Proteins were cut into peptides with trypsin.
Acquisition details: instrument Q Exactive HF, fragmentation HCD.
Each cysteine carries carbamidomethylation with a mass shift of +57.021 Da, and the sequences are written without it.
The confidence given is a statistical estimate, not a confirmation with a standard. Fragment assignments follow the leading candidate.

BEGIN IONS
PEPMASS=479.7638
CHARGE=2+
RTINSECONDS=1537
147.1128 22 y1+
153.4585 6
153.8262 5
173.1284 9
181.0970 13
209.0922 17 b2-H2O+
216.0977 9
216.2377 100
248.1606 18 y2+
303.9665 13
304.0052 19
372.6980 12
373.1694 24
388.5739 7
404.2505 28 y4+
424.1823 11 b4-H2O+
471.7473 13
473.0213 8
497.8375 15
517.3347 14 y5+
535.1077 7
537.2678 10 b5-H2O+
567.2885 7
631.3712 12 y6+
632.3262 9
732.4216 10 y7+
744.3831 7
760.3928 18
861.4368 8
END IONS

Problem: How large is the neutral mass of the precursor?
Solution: Subtract 1.00728 from the m/z and multiply the result by 2: 957.513 Da.

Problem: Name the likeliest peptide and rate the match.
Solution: {"EPTNIGVTK": "confident, 99%"}